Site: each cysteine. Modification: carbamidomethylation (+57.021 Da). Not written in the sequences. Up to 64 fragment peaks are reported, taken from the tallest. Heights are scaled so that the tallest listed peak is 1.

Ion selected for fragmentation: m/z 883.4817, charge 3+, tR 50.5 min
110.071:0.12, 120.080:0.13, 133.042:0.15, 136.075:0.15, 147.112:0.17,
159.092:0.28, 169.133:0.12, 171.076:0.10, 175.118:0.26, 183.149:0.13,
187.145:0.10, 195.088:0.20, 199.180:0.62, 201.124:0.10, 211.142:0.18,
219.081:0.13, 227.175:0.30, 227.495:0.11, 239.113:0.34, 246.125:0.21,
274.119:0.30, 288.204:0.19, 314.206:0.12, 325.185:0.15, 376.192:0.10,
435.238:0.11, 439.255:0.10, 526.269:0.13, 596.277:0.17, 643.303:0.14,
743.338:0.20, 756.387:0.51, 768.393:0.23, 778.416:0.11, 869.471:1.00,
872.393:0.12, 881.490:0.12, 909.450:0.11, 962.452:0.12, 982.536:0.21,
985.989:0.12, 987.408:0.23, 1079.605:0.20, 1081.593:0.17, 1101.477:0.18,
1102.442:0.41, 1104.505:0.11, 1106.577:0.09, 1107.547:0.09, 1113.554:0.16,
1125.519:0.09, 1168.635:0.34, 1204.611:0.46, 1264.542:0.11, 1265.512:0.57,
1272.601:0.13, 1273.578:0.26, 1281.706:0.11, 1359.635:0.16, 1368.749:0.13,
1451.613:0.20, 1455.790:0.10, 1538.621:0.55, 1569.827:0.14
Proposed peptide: RDEELILPINSSLSVTLHQDQLK, probability 0.99
Formula: C115H194N32O39
Matched intensity: 31%
Cleavages seen: 13 of 22
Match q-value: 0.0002
Source protein: Diphosphomevalonate decarboxylase (MVD, Q0P570)
Location: 27-49
Taxon: Bos taurus
Precursor neutral mass: 2647.423 Da
Order not fixed by the main ion series: R1-L5, P8-I9, H18-L22
Assigned peaks:
m/z 869.471: b7
m/z 756.387: b6
m/z 1168.635: y10
m/z 768.393: y6
m/z 982.536: y8
m/z 1079.605: b9
m/z 147.112: y1
m/z 1081.593: y9
m/z 325.185: int. PIN
m/z 1569.827: y14
m/z 643.303: b5
m/z 1368.749: y12
m/z 881.490: y7
m/z 110.071: imm H
m/z 314.206: int. VTL
m/z 1281.706: y11
m/z 435.238: b7²⁺
m/z 376.192: y6-NH3²⁺
m/z 1455.790: y13

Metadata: Sample: Bos taurus. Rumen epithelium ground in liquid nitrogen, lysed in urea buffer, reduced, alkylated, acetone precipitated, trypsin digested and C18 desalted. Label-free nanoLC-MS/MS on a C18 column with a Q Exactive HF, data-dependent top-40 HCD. Conditions of this sample: strain: Holstein; material: rumen epithelium. Enzyme: trypsin. Fragmentation by HCD; spectra measured on Q Exactive HF.